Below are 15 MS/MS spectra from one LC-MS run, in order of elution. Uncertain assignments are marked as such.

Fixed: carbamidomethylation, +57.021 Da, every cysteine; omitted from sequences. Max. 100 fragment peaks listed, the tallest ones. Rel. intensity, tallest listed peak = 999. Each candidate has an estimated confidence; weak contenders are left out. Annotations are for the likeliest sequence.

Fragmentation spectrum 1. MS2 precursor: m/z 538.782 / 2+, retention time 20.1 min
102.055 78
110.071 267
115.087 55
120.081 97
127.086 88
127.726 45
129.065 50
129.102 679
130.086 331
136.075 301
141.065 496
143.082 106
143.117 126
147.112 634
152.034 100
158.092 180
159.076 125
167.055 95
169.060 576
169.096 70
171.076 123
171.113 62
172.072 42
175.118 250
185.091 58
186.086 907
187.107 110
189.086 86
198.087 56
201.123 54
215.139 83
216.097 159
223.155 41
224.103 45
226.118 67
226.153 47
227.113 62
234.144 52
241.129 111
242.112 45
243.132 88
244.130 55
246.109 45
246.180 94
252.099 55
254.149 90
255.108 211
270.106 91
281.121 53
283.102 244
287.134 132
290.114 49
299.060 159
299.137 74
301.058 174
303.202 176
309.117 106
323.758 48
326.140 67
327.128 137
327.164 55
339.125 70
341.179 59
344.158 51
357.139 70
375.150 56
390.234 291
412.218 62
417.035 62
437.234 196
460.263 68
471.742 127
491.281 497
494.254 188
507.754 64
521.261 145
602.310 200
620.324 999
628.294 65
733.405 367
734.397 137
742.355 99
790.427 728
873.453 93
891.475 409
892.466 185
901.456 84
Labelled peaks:
m/z 620.324: y6
m/z 186.086: b2
m/z 790.427: y8
m/z 129.102: y1-H2O
m/z 147.112: y1
m/z 169.060: b2-NH3
m/z 141.065: internal-TG-H2O
m/z 891.475: y9
m/z 733.405: y7
m/z 130.086: y1-NH3
m/z 390.234: y4
m/z 602.310: y6-H2O
m/z 437.234: y9-H2O++
m/z 494.254: y10-H2O++
m/z 158.092: a2
m/z 303.202: y3
m/z 216.097: internal-NT
m/z 327.128: b4-NH3
m/z 287.134: b3
m/z 143.117: internal-GI-CO
m/z 159.076: internal-TG
m/z 246.180: y2
m/z 270.106: b3-NH3
m/z 226.118: internal-SGV-H2O
m/z 171.113: internal-GI
m/z 198.087: internal-NT-H2O
m/z 375.150: internal-E[+14.0157]SSG
m/z 244.130: internal-SGV
m/z 344.158: b4
Call: ANTGIE[+14.0157]SSGVK, 30%

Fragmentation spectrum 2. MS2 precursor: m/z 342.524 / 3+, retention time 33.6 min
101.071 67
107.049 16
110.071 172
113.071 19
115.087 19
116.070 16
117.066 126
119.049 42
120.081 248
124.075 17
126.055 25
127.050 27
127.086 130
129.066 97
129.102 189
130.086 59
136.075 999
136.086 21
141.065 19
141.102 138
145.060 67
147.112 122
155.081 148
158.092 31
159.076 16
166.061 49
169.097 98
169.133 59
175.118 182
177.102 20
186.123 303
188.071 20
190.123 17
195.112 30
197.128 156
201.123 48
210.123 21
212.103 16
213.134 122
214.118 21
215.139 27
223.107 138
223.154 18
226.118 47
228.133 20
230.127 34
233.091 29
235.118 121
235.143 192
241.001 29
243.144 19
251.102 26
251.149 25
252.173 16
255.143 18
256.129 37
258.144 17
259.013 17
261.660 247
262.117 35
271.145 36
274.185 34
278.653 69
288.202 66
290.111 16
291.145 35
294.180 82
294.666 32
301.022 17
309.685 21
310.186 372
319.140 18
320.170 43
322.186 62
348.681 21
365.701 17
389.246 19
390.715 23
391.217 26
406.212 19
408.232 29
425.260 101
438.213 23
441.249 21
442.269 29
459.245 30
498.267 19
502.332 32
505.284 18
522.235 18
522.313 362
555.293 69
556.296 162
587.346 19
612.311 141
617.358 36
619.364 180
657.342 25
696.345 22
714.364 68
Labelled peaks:
m/z 136.075: immonium Y
m/z 310.186: y5++
m/z 522.313: y4
m/z 261.660: y4++
m/z 175.118: y1
m/z 619.364: y5
m/z 110.071: immonium H
m/z 197.128: internal-VP
m/z 117.066: a2
m/z 213.134: y3++
m/z 235.118: internal-PH
m/z 425.260: y3
m/z 294.180: internal-VPP
m/z 145.060: b2
m/z 288.202: y2
m/z 169.133: internal-VP-CO
m/z 158.092: y1-NH3
m/z 195.112: internal-PP
m/z 408.232: y3-NH3
m/z 127.050: b2-H2O
m/z 251.149: internal-HL
m/z 441.249: y7++
m/z 505.284: y4-NH3
m/z 223.154: internal-HL-CO
m/z 290.111: b3-H2O
Call: SGYVPPHLR, 99%

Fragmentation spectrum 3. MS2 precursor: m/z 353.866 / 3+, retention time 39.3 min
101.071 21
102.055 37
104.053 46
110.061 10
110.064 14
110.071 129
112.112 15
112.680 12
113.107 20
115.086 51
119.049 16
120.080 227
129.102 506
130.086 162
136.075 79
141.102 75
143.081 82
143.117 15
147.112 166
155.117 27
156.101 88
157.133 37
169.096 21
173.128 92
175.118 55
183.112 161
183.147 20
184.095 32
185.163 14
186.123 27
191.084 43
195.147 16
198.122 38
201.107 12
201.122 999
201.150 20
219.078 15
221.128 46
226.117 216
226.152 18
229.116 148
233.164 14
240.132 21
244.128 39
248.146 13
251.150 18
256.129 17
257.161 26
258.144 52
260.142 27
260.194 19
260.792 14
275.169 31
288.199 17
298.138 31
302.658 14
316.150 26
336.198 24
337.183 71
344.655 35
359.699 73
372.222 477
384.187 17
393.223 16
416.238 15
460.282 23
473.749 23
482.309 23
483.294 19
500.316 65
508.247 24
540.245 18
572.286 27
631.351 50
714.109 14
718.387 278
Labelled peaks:
m/z 201.122: a2
m/z 129.102: y1-H2O
m/z 372.222: y3
m/z 718.387: y6
m/z 226.117: internal-PQ
m/z 147.112: y1
m/z 130.086: y1-NH3
m/z 229.116: b2
m/z 359.699: y6++
m/z 500.316: y4
m/z 258.144: y2-NH3
m/z 631.351: y5
m/z 104.053: immonium M
m/z 191.084: internal-SM-CO
m/z 198.122: internal-PQ-CO
m/z 298.138: internal-N[+0.9840]IS-H2O
m/z 275.169: y2
m/z 260.142: internal-MK
m/z 257.161: y2-H2O
m/z 316.150: internal-N[+0.9840]IS
m/z 482.309: y4-H2O
m/z 473.749: y8++
m/z 101.071: immonium Q
m/z 240.132: y6+++
m/z 483.294: y4-NH3
m/z 226.152: internal-KP
m/z 416.238: y7++
m/z 219.078: internal-SM
Call: LN[+0.9840]ISMKPQK, 99%

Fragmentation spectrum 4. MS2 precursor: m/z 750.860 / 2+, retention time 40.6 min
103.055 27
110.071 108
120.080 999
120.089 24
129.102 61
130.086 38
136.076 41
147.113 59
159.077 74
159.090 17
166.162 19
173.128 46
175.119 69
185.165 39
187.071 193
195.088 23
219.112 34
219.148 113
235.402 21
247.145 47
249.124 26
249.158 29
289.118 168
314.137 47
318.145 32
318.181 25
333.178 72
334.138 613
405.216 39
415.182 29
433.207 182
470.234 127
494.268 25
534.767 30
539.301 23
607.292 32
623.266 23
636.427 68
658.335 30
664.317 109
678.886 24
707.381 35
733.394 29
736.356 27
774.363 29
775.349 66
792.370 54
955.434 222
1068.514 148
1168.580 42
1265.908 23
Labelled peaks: -
Call: unassigned

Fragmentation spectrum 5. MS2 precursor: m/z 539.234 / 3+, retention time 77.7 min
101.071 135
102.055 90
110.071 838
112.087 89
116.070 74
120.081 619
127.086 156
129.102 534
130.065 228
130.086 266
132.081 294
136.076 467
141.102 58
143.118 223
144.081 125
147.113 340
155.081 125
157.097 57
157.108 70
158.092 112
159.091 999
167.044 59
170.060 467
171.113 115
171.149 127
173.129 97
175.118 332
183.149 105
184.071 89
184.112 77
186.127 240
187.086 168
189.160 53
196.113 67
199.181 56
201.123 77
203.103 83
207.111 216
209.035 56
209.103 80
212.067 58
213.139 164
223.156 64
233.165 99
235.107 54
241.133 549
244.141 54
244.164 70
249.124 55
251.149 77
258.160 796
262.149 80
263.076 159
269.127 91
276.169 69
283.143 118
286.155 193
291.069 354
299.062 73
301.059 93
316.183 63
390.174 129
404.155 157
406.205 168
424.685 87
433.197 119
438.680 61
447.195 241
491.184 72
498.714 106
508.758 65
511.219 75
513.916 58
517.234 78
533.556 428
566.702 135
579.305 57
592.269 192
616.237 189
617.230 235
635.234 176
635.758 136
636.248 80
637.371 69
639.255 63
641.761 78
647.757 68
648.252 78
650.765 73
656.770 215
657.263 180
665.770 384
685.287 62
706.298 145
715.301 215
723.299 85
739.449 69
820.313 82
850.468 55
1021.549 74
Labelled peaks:
m/z 159.091: immonium W
m/z 258.160: a2
m/z 533.556: prec-NH3+++
m/z 665.770: y13++
m/z 175.118: y1
m/z 715.301: y14++
m/z 656.770: y13-H2O++
m/z 286.155: b2
m/z 592.269: y6
m/z 616.237: y12++
m/z 657.263: y13-NH3++
m/z 406.205: y4
m/z 706.298: y14-H2O++
m/z 566.702: y11++
m/z 158.092: y1-NH3
m/z 102.055: immonium E
m/z 112.087: immonium R-NH3
m/z 723.299: y7
m/z 820.313: y8-NH3
m/z 262.149: y2
m/z 517.234: y5-H2O
m/z 157.108: y1-H2O
m/z 244.141: y2-H2O
Call: WVVVGAENMGEGSSR + a potassium ion in place of a proton (+37.956 Da) (site open), 90%

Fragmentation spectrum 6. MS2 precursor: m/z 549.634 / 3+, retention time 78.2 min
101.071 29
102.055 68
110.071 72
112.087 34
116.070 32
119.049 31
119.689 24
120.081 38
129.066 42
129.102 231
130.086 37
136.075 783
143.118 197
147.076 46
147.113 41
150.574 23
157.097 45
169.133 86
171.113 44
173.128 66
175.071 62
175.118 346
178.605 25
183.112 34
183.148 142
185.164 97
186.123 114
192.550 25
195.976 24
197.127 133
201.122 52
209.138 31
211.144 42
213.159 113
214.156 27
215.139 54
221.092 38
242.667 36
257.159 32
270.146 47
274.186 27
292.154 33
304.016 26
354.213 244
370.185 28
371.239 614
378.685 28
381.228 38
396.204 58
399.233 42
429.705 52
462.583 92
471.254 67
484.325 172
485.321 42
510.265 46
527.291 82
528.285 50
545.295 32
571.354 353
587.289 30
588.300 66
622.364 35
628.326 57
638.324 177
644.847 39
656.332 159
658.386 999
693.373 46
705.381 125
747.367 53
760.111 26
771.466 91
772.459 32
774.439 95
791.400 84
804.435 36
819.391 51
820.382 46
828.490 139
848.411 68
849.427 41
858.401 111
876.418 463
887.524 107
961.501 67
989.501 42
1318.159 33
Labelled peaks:
m/z 136.075: immonium Y
m/z 371.239: y3
m/z 571.354: y5
m/z 175.118: y1
m/z 354.213: y3-NH3
m/z 638.324: b11++
m/z 484.325: y4
m/z 186.123: y3++
m/z 102.055: a1
m/z 215.139: a2
m/z 693.373: y12-H2O++
m/z 242.667: y4++
m/z 112.087: immonium R-NH3
m/z 257.159: y2-NH3
m/z 101.071: immonium Q
m/z 274.186: y2
Call: ELQEQYGVKSLPVR with an M+1 precursor, 45%

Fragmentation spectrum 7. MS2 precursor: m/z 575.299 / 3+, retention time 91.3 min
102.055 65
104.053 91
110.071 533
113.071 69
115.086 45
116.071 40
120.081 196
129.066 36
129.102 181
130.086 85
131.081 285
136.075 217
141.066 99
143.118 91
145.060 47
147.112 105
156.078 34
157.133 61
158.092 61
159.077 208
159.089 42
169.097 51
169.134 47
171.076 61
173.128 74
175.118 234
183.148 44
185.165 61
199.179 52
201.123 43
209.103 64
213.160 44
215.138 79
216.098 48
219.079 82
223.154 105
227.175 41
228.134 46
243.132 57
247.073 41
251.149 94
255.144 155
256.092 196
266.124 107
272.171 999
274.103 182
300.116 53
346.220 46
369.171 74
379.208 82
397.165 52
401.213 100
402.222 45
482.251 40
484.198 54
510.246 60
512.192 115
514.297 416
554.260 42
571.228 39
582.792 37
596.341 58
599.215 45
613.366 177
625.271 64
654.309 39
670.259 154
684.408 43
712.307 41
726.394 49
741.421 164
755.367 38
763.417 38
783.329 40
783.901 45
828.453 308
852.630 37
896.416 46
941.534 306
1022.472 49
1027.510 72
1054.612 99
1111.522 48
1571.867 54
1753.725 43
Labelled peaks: -
Call: unknown

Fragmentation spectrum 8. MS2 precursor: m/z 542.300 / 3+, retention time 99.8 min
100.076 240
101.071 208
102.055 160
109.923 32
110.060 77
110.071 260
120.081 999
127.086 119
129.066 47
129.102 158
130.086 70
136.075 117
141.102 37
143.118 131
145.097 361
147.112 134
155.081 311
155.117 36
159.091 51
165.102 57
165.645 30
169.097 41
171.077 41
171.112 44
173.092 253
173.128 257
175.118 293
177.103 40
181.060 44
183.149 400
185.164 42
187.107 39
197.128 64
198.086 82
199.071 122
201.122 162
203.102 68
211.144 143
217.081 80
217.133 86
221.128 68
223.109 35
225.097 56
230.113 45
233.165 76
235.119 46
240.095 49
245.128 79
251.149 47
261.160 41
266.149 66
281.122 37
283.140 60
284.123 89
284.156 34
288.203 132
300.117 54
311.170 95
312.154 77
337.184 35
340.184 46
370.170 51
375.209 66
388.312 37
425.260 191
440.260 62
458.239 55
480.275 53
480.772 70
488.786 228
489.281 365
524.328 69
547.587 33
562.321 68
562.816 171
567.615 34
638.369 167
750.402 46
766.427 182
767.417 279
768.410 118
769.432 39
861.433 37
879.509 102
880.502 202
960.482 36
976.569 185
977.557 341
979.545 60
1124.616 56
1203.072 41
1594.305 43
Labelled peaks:
m/z 120.081: immonium F
m/z 183.149: internal-PL-CO
m/z 489.281: y8++
m/z 145.097: a2
m/z 977.557: y8
m/z 155.081: b2-H2O
m/z 175.118: y1
m/z 767.417: y6
m/z 110.071: immonium H
m/z 173.128: internal-SI-CO
m/z 173.092: b2
m/z 101.071: immonium Q
m/z 880.502: y7
m/z 425.260: y3
m/z 562.816: y9++
m/z 638.369: y5
m/z 201.122: internal-SI
m/z 211.144: internal-PL
m/z 288.203: y2
m/z 768.410: y13-H2O++
m/z 284.123: b3-NH3
m/z 217.133: internal-FP-CO
m/z 245.128: internal-FP
m/z 233.165: internal-IF-CO
m/z 480.772: y8-NH3++
m/z 524.328: y4
m/z 283.140: b3-H2O
m/z 1124.616: y9
m/z 370.170: b4-H2O
m/z 251.149: internal-HI
m/z 340.184: internal-PLQ[+0.9840]
m/z 750.402: y6-NH3
m/z 230.113: internal-TQ
m/z 261.160: internal-IF
Call: ATQSIFPLQ[+0.9840]NVHIR, 70%; alternatively ATQSIFPLQNVHIR with an M+1 precursor, 20%
A deamidated peptide is hard to tell from a heavier isotope of the unmodified one.

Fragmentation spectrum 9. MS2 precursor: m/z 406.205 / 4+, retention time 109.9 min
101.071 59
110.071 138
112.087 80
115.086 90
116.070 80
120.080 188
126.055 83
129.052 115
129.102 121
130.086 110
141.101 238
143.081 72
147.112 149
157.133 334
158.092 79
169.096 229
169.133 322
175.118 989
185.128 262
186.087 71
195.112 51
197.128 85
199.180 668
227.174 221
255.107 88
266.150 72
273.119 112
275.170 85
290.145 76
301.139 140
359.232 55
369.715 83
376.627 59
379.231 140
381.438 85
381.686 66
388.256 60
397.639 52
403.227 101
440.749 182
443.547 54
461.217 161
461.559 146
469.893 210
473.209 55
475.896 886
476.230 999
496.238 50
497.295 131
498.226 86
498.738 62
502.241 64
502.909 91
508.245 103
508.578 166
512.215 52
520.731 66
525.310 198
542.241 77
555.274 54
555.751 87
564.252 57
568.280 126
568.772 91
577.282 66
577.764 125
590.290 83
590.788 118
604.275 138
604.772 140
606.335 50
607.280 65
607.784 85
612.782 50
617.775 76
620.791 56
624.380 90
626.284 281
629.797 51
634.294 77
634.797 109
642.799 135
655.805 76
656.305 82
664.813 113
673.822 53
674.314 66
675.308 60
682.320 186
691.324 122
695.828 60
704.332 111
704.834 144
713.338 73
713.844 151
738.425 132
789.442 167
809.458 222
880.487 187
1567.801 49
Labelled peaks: -
Call: not identified

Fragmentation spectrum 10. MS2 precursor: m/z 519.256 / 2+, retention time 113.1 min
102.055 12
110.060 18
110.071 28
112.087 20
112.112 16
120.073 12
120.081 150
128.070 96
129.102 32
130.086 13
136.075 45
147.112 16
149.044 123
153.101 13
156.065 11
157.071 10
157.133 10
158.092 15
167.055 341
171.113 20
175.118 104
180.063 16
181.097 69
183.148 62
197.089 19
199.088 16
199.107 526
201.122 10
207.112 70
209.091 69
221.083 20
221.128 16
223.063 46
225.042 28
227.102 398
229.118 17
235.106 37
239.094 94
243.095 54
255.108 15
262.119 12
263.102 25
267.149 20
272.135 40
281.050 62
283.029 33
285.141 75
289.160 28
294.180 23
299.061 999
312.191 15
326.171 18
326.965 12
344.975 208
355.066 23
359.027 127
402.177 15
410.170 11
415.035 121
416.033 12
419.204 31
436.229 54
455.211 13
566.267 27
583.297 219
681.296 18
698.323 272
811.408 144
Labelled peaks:
m/z 199.107: a2
m/z 227.102: b2
m/z 698.323: y5
m/z 583.297: y4
m/z 120.081: immonium F
m/z 811.408: y6
m/z 175.118: y1
m/z 128.070: a1
m/z 209.091: b2-H2O
m/z 436.229: y3
m/z 272.135: y2-NH3
m/z 235.106: internal-DF-CO
m/z 419.204: y3-NH3
m/z 289.160: y2
m/z 566.267: y4-NH3
m/z 263.102: internal-DF
m/z 112.087: immonium R-NH3
m/z 681.296: y5-NH3
m/z 229.118: internal-ID
m/z 158.092: y1-NH3
m/z 312.191: a3
m/z 455.211: b4
m/z 102.055: immonium E
m/z 262.119: internal-FN
m/z 410.170: internal-DFF
m/z 156.065: b1
m/z 201.122: internal-ID-CO
Call: [+26.0157]-EAIDFFNR, 90%

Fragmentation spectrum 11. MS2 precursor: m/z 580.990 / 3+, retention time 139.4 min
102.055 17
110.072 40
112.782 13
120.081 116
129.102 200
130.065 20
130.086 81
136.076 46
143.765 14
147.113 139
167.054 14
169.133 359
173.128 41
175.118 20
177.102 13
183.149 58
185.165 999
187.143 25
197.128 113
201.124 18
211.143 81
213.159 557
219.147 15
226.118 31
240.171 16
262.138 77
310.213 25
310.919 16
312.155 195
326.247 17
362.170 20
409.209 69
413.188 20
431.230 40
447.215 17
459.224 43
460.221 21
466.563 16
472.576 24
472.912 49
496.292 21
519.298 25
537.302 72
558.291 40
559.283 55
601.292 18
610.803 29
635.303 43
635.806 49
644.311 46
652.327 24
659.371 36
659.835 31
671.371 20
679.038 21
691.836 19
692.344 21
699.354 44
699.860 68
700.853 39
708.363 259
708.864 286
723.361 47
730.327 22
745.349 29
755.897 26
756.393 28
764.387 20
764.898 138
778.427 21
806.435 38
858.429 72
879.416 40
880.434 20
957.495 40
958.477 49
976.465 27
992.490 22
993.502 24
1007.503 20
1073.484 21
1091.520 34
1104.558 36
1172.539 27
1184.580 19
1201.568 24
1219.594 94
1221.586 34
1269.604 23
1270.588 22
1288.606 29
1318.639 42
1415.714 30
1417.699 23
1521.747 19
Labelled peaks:
m/z 185.165: a2
m/z 213.159: b2
m/z 169.133: internal-PV-CO
m/z 708.864: y12++ iso1
m/z 708.363: y12++
m/z 129.102: y1-H2O
m/z 312.155: internal-PVD
m/z 147.113: y1
m/z 764.898: y13++
m/z 120.081: immonium F
m/z 197.128: internal-PV
m/z 1219.594: y10
m/z 211.143: internal-LP
m/z 130.086: y1-NH3
m/z 262.138: y2
m/z 537.302: y4
m/z 858.429: y7
m/z 409.209: y3
m/z 699.860: y12-H2O++ iso1
m/z 183.149: internal-LP-CO
m/z 699.354: y12-H2O++
m/z 459.224: internal-PVDF
m/z 957.495: y8
m/z 558.291: internal-PVDFV
m/z 1104.558: y9
m/z 659.835: y11++
m/z 1415.714: y12
m/z 745.349: y6
m/z 756.393: y13-NH3++
m/z 755.897: y13-H2O++
m/z 519.298: y4-H2O
m/z 310.213: internal-VLP
m/z 472.576: y12+++
m/z 1201.568: y10-H2O
m/z 362.170: internal-VDF
m/z 671.371: internal-PVDFVI
m/z 601.292: y10-H2O++
m/z 326.247: b3
Call: IVLPVDFVIADKFDK, carrying a sodium ion in place of a proton (+21.982 Da) at an undetermined site, 90%

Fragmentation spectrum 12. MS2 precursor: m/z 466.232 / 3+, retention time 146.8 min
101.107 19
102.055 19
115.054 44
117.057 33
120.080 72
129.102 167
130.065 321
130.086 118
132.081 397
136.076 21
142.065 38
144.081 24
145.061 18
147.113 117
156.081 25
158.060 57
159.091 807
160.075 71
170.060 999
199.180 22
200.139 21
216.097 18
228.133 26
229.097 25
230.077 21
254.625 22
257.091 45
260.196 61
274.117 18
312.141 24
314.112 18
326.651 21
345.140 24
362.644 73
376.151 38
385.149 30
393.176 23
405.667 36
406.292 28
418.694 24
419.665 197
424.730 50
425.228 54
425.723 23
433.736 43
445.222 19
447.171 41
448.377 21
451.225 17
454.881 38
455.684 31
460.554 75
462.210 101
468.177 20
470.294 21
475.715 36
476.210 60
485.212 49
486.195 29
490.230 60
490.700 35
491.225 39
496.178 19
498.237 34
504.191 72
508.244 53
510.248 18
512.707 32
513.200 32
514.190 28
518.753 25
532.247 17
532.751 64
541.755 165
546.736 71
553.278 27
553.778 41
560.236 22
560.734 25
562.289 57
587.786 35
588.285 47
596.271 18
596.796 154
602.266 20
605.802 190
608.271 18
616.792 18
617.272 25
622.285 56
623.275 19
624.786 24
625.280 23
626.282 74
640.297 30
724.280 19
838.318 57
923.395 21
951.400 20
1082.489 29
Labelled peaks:
m/z 159.091: immonium W
m/z 605.802: y11++
m/z 129.102: y1-H2O
m/z 596.796: y11-H2O++
m/z 130.086: y1-NH3
m/z 147.113: y1
m/z 460.554: prec-NH3+++
m/z 260.196: y2
m/z 562.289: y10++
m/z 622.285: y5-H2O
m/z 425.228: y7-H2O++ iso1
m/z 424.730: y7-H2O++
m/z 433.736: y7++
m/z 553.778: y10-NH3++
m/z 640.297: y5
m/z 553.278: y10-H2O++
m/z 345.140: internal-SGAE
m/z 312.141: y5-NH3++
m/z 470.294: y4-NH3
m/z 102.055: immonium E
m/z 101.107: immonium K
m/z 623.275: y5-NH3
m/z 216.097: internal-SGA
m/z 274.117: b2
Call: WSGAELIDNILK with a calcium ion in place of two protons (+37.947 Da) (unlocalised), 90%

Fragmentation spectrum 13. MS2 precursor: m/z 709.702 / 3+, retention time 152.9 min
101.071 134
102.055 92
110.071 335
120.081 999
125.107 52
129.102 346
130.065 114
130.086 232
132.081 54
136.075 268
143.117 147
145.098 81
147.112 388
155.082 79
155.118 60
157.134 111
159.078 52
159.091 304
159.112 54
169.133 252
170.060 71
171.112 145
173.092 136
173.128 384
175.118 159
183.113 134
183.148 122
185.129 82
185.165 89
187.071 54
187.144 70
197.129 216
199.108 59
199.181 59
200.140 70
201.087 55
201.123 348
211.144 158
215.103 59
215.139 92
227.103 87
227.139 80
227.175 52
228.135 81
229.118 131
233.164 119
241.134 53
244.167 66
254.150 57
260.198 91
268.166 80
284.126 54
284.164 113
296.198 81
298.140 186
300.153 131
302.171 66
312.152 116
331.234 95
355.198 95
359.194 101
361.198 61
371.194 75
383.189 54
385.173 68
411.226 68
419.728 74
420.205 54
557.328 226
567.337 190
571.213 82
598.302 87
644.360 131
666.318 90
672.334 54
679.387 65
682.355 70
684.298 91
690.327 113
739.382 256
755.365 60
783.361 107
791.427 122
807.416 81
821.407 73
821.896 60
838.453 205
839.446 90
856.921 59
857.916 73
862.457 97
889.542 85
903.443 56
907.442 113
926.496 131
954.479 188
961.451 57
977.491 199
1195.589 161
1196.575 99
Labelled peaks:
m/z 120.081: immonium F
m/z 147.112: y1
m/z 173.128: a2
m/z 201.123: b2
m/z 129.102: y1-H2O
m/z 130.086: y1-NH3
m/z 557.328: y5
m/z 977.491: y9
m/z 954.479: b9
m/z 298.140: internal-PEA
m/z 183.113: b2-H2O
m/z 644.360: y6
m/z 926.496: a9
m/z 791.427: y7
m/z 312.152: internal-PVD
m/z 907.442: y17++
m/z 862.457: y8
m/z 331.234: y3
m/z 102.055: immonium E
m/z 260.198: y2
m/z 807.416: b8
m/z 296.198: b3-H2O
m/z 821.407: y15++
m/z 411.226: internal-PEAI
m/z 385.173: internal-SPEA
m/z 302.171: internal-SIT
m/z 856.921: y16++
m/z 383.189: internal-PVDA
Call: LSITAVEAFPVDAFSPEAIK, carrying a sodium ion in place of a proton (+21.982 Da) at an undetermined site, 90%

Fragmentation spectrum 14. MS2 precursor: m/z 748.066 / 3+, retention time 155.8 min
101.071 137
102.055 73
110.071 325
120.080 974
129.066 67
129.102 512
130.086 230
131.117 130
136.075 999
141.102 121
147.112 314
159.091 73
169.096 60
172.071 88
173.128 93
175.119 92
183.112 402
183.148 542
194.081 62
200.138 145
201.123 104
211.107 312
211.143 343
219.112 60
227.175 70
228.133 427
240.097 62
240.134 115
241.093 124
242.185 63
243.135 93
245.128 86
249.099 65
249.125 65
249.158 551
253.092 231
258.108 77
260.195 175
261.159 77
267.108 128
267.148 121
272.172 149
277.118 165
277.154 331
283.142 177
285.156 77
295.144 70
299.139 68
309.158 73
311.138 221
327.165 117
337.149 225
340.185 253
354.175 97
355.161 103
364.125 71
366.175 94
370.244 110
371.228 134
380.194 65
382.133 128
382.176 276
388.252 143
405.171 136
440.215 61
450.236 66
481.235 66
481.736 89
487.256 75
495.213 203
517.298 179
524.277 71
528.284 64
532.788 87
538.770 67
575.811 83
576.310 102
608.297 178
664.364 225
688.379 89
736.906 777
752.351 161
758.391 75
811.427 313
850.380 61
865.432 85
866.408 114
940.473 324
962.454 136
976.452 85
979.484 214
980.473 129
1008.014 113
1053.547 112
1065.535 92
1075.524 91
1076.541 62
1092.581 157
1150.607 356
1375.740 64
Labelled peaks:
m/z 120.080: immonium F
m/z 129.102: y1-H2O
m/z 228.133: b2
m/z 1150.607: y9
m/z 110.071: immonium H
m/z 940.473: y7
m/z 147.112: y1
m/z 811.427: y6
m/z 211.107: b2-NH3
m/z 340.185: internal-PLE
m/z 130.086: y1-NH3
m/z 664.364: y5
m/z 979.484: b9
m/z 517.298: y4
m/z 260.195: y2
m/z 1092.581: b10
m/z 200.138: a2
m/z 388.252: y3
m/z 101.071: immonium Q
m/z 962.454: b9-NH3
m/z 371.228: y3-NH3
m/z 382.133: internal-EHD
m/z 267.148: b3-H2O
m/z 1008.014: y17++
m/z 1053.547: y8
m/z 370.244: y3-H2O
m/z 355.161: b4-NH3
m/z 576.310: y9++ iso1
m/z 354.175: b4-H2O
m/z 366.175: internal-HDI
m/z 1075.524: b10-NH3
m/z 481.736: b9-NH3++
m/z 575.811: y9++
m/z 285.156: b3
m/z 487.256: internal-PLEF
m/z 758.391: y12++
m/z 102.055: immonium E
m/z 364.125: internal-EHD-H2O
m/z 481.235: b9-H2O++
m/z 380.194: internal-IEH
m/z 242.185: y2-H2O
Call: LNGSIIEHDIPLEFFEQLK, 99%

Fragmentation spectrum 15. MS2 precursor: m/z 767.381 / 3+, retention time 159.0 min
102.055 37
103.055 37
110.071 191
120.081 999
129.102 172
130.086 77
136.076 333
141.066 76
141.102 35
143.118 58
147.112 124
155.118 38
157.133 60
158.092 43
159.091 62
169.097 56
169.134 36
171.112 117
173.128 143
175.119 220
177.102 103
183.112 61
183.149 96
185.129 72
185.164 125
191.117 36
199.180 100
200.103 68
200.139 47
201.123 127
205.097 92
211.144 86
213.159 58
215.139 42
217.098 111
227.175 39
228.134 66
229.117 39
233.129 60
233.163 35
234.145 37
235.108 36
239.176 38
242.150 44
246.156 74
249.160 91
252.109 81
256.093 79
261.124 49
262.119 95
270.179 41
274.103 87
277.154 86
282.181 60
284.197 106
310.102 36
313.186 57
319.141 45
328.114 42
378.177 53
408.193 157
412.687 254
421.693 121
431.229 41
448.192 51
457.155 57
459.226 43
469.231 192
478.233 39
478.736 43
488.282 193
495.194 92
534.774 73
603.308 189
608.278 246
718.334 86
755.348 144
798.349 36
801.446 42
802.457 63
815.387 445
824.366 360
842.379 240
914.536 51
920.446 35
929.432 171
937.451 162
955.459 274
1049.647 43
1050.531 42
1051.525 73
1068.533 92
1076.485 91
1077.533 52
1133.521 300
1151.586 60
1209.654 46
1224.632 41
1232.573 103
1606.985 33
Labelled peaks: -
Call: unidentified

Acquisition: This one is from Saccharomycopsis capsularis. Cells scraped from YPD agar; Preomics iST lysis, LysC/trypsin digestion, with or without iST column fractionation; C18 nanoLC (60 or 180 min gradient) on Q Exactive, data-dependent top-12 HCD. The protein sample was treated with trypsin for digestion. Run on Q Exactive, fragmented with HCD.